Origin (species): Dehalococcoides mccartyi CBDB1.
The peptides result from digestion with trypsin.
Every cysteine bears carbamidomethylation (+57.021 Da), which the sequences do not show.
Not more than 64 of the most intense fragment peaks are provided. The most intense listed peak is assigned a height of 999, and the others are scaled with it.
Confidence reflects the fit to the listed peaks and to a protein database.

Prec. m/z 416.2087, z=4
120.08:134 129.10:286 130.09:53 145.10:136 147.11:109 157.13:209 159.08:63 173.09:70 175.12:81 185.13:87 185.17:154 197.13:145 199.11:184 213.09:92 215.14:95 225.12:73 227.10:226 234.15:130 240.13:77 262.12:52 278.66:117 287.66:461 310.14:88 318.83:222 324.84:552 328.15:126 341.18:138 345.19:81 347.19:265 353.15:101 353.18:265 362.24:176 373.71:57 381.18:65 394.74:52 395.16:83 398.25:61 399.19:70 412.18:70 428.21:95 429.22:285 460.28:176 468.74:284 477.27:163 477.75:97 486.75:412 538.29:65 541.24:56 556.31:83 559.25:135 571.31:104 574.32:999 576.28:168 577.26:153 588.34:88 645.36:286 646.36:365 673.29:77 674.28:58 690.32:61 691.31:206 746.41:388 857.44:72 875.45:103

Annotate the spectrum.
{"147.11": "y1", "234.15": "y2", "362.24": "y3", "477.27": "y4", "574.32": "y5", "287.66": "y5++", "645.36": "y6", "746.41": "y7", "373.71": "y7++", "875.45": "y8", "486.75": "y9++", "324.84": "y9+++", "341.18": "y12++++", "576.28": "b5", "690.32": "b6", "129.10": "y1-H2O", "130.09": "y1-NH3", "556.31": "y5-H2O", "278.66": "y5-H2O++", "857.44": "y8-H2O", "429.22": "y8-H2O++", "477.75": "y9-H2O++", "412.18": "b4-NH3", "559.25": "b5-NH3", "673.29": "b6-NH3", "145.10": "internal-TA-CO", "173.09": "internal-TA", "199.11": "internal-PE-CO", "213.09": "internal-PD", "227.10": "internal-PE", "262.12": "internal-FN", "310.14": "internal-PET-H2O", "328.15": "internal-PET", "399.19": "internal-PETA", "428.21": "internal-PDKS", "120.08": "imm(F)"}

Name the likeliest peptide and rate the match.
NGEKFNPETAPDKSK
Estimated probability: 99%